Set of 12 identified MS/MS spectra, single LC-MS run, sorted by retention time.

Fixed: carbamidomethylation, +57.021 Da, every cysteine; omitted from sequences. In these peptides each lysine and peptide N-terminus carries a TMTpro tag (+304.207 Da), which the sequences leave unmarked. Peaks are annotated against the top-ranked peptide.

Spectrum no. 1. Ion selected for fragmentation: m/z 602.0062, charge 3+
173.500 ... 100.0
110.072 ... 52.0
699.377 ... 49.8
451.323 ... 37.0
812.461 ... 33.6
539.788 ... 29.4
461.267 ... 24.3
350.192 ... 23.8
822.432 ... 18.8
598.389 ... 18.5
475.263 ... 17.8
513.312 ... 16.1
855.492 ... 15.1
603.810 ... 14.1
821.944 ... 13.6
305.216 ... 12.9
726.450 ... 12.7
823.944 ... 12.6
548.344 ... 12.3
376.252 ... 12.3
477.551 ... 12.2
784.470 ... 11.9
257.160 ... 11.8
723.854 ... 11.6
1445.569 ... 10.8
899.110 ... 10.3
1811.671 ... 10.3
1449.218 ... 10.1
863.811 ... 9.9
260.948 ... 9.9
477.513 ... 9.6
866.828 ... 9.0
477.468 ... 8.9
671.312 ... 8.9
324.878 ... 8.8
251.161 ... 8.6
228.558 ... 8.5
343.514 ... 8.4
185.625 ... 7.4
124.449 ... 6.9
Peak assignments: immonium H (110.072) | b2^2 (257.160) | whole tag (305.216) | b4^2 (350.192) | b1 (376.252) | y1 (451.323) | b6^2 (475.263) | b2 (513.312) | b7^2 (539.788) | y2 (598.389) | b8^2 (603.810) | b4 (699.377) | y3 (726.450) | a5 (784.470) | b5 (812.461) | y4 (855.492)
Peptide call: AHGELHEQFK - 99%
Modified residues: only the fixed ones; Formula: C69[13C]14H128N18[15N]4O22; Monoisotopic mass: 1802.9925 Da; Error: +2.4 ppm; Share of listed intensity explained: 51%; From protein: Dedicator of cytokinesis protein 7 (Dock7, Q8R1A4)

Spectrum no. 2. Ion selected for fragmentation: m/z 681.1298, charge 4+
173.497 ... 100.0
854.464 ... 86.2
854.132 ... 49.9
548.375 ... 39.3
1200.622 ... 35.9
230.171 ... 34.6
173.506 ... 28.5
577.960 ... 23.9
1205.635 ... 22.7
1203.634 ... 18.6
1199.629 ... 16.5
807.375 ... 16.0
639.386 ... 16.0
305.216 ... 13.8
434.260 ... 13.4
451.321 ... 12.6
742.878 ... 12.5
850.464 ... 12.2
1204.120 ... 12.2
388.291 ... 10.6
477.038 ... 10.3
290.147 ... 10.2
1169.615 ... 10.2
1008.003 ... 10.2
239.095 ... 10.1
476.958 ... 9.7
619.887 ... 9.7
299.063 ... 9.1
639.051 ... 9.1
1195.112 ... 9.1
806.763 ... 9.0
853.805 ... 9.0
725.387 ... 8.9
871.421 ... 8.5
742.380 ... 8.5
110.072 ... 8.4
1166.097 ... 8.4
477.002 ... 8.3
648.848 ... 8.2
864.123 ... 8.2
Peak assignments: whole tag (305.216) | b1 (434.260) | y1 (451.321) | y2 (548.375) | y5^2 (619.887) | y8^3 (639.051) | y8^3 M+1 (639.386) | b10^3 (725.387) | b7^2 (742.380) | b7^2 M+1 (742.878) | b4 (807.375) | b9^2 (871.421)
Peptide call: EEEDKEDEEKPK - 99%
Modified residues: only the fixed ones; Formula: C93[13C]28H197N19[15N]8O41; Monoisotopic mass: 2720.4862 Da; Error: +1.4 ppm; Share of listed intensity explained: 22%; From protein: Heat shock protein HSP 90-beta (Hsp90ab1, P11499)

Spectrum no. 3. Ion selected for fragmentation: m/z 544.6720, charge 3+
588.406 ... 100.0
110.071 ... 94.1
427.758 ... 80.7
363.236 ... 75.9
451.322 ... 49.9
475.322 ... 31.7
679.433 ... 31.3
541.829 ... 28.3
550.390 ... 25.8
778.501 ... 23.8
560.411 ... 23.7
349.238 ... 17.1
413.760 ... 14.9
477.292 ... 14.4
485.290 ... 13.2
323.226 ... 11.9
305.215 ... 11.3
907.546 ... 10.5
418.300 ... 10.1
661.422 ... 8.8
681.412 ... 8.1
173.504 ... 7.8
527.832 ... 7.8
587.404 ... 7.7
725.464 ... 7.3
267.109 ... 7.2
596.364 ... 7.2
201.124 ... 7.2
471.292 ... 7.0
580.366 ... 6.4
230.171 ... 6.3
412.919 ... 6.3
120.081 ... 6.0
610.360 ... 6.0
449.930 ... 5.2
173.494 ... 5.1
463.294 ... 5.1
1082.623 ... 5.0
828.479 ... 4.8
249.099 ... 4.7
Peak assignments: immonium H (110.071) | internal HE-18 (249.099) | internal HE (267.109) | whole tag (305.215) | b4^2 (363.236) | b1 (418.300) | b5^2 (427.758) | y1 (451.322) | b2 (475.322) | b6^2 (477.292) | y2 (550.390) | a3 (560.411) | b3 (588.406) | y3-18 (661.422) | y3 (679.433) | b4 (725.464) | y4 (778.501) | y5 (907.546) | b7 (1082.623)
Peptide call: IGLHEVEVK - 99%
Modified residues: only the fixed ones; Formula: C62[13C]14H128N14[15N]4O20; Monoisotopic mass: 1630.9903 Da; Error: +2.3 ppm; Share of listed intensity explained: 76%; From protein: Complement C3 (C3, Q2UVX4)

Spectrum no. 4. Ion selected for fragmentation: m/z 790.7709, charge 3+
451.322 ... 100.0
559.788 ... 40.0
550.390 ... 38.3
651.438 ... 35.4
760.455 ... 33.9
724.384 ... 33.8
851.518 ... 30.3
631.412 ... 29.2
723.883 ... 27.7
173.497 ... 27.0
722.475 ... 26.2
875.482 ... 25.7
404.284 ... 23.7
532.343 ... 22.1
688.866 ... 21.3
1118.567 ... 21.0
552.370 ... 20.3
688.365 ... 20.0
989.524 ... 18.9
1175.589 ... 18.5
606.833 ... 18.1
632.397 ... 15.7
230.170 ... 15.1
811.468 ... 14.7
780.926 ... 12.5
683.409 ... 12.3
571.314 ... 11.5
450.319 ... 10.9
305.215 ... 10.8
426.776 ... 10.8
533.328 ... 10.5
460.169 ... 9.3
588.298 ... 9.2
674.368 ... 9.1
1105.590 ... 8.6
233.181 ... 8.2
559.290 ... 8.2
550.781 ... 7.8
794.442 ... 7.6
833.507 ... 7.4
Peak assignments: whole tag (305.215) | b2^2 (426.776) | y1 (451.322) | y2 (552.370) | b4^2 (571.314) | b5^2 (606.833) | y3 (683.409) | b6^2 (688.365) | b6^2 M+1 (688.866) | b7^2 (723.883) | b7^2 M+1 (724.384) | y4-17 (794.442) | y4 (811.468)
Peptide call: KDCEAYALQMTK - 99%
Modified residues: only the fixed ones; Formula: C85[13C]21H175N19[15N]6O30S2; Monoisotopic mass: 2369.2905 Da; Error: +0.2 ppm; Share of listed intensity explained: 37%

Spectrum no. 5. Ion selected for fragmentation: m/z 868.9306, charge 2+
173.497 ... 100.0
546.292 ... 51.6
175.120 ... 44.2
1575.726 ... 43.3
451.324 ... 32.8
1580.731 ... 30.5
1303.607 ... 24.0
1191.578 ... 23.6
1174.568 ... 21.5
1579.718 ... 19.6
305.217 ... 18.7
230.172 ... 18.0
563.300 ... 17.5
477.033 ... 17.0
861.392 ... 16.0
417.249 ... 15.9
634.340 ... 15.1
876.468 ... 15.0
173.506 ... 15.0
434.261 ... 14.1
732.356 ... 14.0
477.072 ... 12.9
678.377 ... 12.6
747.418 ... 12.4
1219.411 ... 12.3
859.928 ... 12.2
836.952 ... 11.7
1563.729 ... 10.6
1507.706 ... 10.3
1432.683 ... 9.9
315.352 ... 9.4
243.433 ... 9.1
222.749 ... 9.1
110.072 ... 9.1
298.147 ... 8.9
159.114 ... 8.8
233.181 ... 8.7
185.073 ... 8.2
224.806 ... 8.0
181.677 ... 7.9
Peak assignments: y1 (175.120) | whole tag (305.217) | y3 (417.249) | b1 (434.261) | y4 (546.292) | b2 (563.300) | b3 (634.340) | y6 (732.356) | b4 (747.418) | prec-18^2 (859.928) | y7 (861.392) | b5 (876.468) | y10 (1174.568) | b8 (1191.578) | y11 (1303.607)
Peptide call: EEALEEADELER - 99%
Modified residues: only the fixed ones; Formula: C66[13C]7H118N16[15N]2O30; Monoisotopic mass: 1735.8437 Da; Error: +1.7 ppm; Share of listed intensity explained: 42%; From protein: Nucleolar protein 12 (Nol12, Q8BG17)

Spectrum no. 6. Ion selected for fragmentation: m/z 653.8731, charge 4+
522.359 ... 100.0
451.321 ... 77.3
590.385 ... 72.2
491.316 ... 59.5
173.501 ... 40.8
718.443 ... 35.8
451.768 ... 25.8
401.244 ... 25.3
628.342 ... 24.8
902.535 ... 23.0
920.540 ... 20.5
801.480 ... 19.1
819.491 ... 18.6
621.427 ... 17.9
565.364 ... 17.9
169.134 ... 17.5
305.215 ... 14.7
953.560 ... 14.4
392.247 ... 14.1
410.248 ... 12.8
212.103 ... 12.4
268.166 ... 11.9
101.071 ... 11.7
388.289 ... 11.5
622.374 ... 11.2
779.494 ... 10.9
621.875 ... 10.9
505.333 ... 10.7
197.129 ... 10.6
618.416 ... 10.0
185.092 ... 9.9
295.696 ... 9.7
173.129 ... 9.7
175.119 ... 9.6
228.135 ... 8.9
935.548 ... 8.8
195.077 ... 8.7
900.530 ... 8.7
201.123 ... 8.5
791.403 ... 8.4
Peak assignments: immonium Q (101.071) | internal PV-28 (169.134) | internal SL-28 (173.129) | internal PV (197.129) | internal SL (201.123) | internal VQ (228.135) | internal PVA (268.166) | whole tag (305.215) | b1 (392.247) | y1 (451.321) | b2 (491.316) | y2-17 (505.333) | y2 (522.359) | b3 (590.385) | y3 (621.427) | b4 (718.443) | y5 (779.494) | b5-18 (801.480) | b5 (819.491) | b6-18 (902.535) | b6 (920.540) | y7-18 (935.548) | y7 (953.560)
Peptide call: SVVQTTPVAGSQSLSSGTVAK - 99%
Modified residues: only the fixed ones; Formula: C100[13C]14H196N26[15N]4O38; Monoisotopic mass: 2611.4678 Da; Error: -1.7 ppm; Share of listed intensity explained: 70%; From protein: Serine/arginine repetitive matrix protein 2 (Srrm2, Q8BTI8)

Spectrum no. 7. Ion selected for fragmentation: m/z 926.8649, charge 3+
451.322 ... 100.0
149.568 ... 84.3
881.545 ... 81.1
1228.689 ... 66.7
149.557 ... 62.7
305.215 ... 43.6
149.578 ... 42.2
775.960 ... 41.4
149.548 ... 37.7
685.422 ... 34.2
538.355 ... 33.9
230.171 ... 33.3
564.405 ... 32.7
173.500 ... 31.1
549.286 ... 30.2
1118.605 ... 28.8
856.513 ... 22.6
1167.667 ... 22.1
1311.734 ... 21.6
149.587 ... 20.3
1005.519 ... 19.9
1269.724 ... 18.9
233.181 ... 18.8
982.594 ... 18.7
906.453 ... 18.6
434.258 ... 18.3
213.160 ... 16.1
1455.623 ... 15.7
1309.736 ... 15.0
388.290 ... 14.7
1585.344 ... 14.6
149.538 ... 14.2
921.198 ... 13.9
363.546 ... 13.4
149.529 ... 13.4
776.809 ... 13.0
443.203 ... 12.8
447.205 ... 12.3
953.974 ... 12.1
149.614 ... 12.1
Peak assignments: whole tag (305.215) | b1 (434.258) | y1 (451.322) | b2 (549.286) | y2 (564.405) | b8^2 (775.960) | y4 (856.513) | b5 (906.453) | prec-17^3 (921.198) | b6 (1005.519) | b7 (1118.605) | y7 (1228.689)
Peptide call: EDQQTVLKPQFYEIK - 99%
Modified residues: only the fixed ones; Formula: C109[13C]21H207N23[15N]6O36; Monoisotopic mass: 2777.5785 Da; Error: -2.0 ppm; Share of listed intensity explained: 37%; From protein: Nucleolar protein 10 (Nol10, Q5RJG1)

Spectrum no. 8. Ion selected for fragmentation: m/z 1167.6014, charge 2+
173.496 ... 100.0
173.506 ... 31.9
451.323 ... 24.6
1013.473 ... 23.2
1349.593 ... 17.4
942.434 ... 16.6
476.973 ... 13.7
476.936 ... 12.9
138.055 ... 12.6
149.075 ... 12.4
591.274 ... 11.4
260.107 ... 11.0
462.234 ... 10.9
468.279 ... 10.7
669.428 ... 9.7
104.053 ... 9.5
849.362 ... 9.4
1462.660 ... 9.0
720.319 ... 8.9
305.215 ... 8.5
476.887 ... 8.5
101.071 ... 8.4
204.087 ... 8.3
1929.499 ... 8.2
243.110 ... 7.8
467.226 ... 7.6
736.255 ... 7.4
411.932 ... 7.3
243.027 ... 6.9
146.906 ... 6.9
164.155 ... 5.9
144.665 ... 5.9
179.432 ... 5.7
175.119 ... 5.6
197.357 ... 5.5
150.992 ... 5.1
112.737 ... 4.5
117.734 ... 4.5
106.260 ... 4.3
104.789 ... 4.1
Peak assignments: whole tag (305.215) | y1 (451.323) | b1 (468.279) | y3 (669.428) | b5 (942.434) | b6 (1013.473)
Peptide call: YCNEAAPETPLDFAK - 90%
Modified residues: only the fixed ones; Formula: C92[13C]14H162N20[15N]4O32S; Monoisotopic mass: 2333.1859 Da; Error: +1.0 ppm; Share of listed intensity explained: 19%; From protein: Nucleolar complex protein 3 homolog (Noc3l, Q8VI84)

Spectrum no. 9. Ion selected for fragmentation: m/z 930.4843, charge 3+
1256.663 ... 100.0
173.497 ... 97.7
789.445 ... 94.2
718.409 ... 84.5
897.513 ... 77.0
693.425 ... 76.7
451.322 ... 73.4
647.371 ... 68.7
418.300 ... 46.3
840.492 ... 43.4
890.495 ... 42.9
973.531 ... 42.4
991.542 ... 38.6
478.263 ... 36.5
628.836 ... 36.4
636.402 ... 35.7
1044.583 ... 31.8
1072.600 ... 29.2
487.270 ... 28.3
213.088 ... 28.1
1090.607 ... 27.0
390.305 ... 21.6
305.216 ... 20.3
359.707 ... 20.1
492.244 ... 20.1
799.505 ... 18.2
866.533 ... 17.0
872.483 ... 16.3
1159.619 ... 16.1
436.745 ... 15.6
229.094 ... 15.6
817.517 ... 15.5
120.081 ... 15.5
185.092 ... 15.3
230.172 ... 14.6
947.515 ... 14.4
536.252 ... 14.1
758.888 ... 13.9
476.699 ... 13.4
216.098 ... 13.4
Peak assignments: immonium F (120.081) | internal PD-28 (185.092) | internal PD (213.088) | internal NT (216.098) | internal NN (229.094) | whole tag (305.216) | a1 (390.305) | b1 (418.300) | y1 (451.322) | y9^2 (628.836) | y3 (636.402) | b4 (647.371) | y4 (693.425) | b5 (718.409) | b6 (789.445) | y5 (840.492) | b7-18 (872.483) | b7 (890.495) | y6 (897.513) | b8-18 (973.531) | b8 (991.542) | y7 (1044.583) | b9-18 (1072.600) | b9 (1090.607) | y8 (1159.619) | y9 (1256.663)
Peptide call: IGGDAATTVNNNTPDFGFGGQK - 99%
Modified residues: only the fixed ones; Formula: C109[13C]14H191N29[15N]4O40; Monoisotopic mass: 2788.4277 Da; Error: +1.2 ppm; Share of listed intensity explained: 77%; From protein: Far upstream element-binding protein 2 (Khsrp, Q3U0V1)

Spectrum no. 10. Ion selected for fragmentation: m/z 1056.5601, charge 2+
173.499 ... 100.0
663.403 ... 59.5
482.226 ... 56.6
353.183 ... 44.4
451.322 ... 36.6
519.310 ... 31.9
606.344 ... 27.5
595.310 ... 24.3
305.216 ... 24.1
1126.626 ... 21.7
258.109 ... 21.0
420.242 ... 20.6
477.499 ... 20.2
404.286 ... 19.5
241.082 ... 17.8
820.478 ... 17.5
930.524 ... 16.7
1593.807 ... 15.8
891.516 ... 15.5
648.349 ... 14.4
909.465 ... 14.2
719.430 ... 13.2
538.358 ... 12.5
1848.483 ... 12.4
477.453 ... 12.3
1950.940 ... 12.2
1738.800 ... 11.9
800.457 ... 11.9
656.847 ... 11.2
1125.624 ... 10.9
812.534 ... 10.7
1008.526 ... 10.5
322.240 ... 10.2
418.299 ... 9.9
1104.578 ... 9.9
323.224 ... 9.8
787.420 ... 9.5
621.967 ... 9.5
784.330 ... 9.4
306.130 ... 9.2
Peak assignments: whole tag (305.216) | b1 (404.286) | b2 (519.310) | b3 (648.349) | b5 (909.465) | y8 (930.524) | b6 (1008.526) | y10 (1104.578) | y14 (1593.807)
Peptide call: VDEFNVSSPQFVGNLR - 90%
Modified residues: only the fixed ones; Formula: C88[13C]7H147N23[15N]2O29; Monoisotopic mass: 2111.0972 Da; Error: +4.0 ppm; Share of listed intensity explained: 19%; From protein: Cyclin-H (Ccnh, Q61458)

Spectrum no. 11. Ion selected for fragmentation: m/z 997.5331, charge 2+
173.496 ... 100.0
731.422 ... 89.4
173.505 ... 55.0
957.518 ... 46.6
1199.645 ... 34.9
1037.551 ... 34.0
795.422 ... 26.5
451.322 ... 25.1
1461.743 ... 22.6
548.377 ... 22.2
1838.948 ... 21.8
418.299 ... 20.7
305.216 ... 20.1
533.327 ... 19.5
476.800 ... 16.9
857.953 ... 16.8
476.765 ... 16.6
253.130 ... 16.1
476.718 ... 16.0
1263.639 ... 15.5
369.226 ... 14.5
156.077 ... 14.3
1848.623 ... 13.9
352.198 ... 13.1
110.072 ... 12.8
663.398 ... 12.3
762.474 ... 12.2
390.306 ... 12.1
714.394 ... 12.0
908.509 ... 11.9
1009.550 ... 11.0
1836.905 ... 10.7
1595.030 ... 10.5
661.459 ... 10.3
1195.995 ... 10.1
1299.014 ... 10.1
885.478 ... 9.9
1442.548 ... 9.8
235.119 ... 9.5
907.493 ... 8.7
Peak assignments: whole tag (305.216) | y3-17 (352.198) | y3 (369.226) | a1 (390.306) | b1 (418.299) | b2 (533.327) | y7-17 (714.394) | y7 (731.422) | b4 (795.422) | b5 (908.509) | y9 (957.518) | a6 (1009.550) | b6 (1037.551) | y11 (1199.645) | b8 (1263.639) | y13 (1461.743)
Peptide call: LDFDLEPEPPPAPPR - 99%
Modified residues: only the fixed ones; Formula: C86[13C]7H141N19[15N]2O27; Monoisotopic mass: 1993.0481 Da; Error: +1.8 ppm; Share of listed intensity explained: 47%; From protein: Serine/threonine-protein kinase N2 (Pkn2, Q8BWW9)

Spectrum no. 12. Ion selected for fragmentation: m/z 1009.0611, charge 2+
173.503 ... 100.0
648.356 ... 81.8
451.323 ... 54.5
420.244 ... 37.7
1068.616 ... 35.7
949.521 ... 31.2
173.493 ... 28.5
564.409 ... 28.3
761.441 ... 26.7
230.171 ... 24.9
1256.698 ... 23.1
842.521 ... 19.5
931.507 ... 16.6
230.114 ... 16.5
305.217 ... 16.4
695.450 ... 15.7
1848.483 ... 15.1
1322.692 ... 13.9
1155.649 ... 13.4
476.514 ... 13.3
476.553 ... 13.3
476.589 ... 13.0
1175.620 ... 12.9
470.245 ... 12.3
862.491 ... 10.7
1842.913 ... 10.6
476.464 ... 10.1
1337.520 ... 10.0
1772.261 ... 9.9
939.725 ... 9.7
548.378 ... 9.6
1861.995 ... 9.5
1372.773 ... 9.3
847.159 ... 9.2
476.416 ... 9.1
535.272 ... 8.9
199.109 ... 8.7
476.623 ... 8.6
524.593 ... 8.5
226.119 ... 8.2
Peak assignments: whole tag (305.217) | b1 (420.244) | y1 (451.323) | y2 (564.409) | b3 (648.356) | y3 (695.450) | b4 (761.441) | y4 (842.521) | b5 (862.491) | b6-18 (931.507) | b6 (949.521) | y6 (1068.616) | y7 (1155.649) | b8 (1175.620) | y8 (1256.698) | b9 (1322.692)
Peptide call: DIDITSPEFMIK - 99%
Modified residues: only the fixed ones; Formula: C79[13C]14H151N15[15N]4O27S; Monoisotopic mass: 2016.1099 Da; Error: -1.1 ppm; Share of listed intensity explained: 54%; From protein: AHNAK nucleoprotein (Ahnak, E9Q616)

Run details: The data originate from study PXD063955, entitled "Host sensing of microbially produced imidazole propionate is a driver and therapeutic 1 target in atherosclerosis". organism=Mus musculus. Cleaved with trypsin. The fragmentation method was HCD, and the measurements were made on Orbitrap Fusion.